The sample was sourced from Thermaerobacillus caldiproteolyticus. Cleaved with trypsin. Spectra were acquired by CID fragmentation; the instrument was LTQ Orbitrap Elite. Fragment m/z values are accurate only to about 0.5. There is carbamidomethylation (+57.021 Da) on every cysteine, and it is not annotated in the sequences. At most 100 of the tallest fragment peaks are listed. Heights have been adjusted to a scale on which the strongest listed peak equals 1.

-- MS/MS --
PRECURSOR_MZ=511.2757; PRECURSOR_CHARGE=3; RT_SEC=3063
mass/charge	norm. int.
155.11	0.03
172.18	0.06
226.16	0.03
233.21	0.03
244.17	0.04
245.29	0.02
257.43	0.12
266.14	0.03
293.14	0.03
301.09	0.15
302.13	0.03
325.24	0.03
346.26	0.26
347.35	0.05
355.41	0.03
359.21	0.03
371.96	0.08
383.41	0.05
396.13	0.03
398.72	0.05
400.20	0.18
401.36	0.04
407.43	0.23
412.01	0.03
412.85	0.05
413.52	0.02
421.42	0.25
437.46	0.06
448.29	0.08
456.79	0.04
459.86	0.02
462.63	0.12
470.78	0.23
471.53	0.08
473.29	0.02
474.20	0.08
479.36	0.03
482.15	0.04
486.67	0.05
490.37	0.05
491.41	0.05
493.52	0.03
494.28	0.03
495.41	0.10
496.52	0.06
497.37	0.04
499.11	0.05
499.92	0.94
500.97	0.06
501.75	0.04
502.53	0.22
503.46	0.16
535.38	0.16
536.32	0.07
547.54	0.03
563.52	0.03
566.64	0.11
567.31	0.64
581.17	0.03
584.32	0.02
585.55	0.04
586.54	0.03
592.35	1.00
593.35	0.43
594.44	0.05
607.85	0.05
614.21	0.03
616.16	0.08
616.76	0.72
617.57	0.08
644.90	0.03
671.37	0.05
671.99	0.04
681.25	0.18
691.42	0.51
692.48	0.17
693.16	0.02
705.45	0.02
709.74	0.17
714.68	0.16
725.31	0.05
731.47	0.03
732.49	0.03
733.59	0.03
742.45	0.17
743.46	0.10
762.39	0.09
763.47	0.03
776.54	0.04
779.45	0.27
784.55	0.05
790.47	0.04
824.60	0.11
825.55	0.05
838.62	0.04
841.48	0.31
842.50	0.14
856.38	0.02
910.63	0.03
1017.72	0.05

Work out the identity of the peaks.
155.11 (b2-NH3+) | 172.18 (b2+) | 226.16 (y2-H2O+) | 244.17 (y2+) | 301.09 (b3+) | 346.26 (y6++) | 400.20 (b4+) | 401.36 (b4+ isotope) | 421.42 (b8++) | 459.86 (y8++) | 470.78 (b9++) | 535.38 (y4+) | 536.32 (y4+ isotope) | 567.31 (y10++) | 592.35 (y5+) | 593.35 (y5+ isotope) | 616.76 (y11++) | 644.90 (b12++) | 681.25 (y12++) | 691.42 (y6+) | 692.48 (y6+ isotope) | 709.74 (y13++) | 742.45 (b7+) | 743.46 (b7+ isotope) | 790.47 (y7+) | 841.48 (b8+) | 842.50 (b8+ isotope)

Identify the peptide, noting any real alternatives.
NGEVVDKVVGYQPK (99%)

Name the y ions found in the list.
y2, y4, y5, y6, y7, y8, y10, y11, y12 and y13.

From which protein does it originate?
Thioredoxin (HNR31_000484, A0A7V9Z462), residues 80 to 93.

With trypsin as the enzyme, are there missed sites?
Number missed: 1, directly after K7.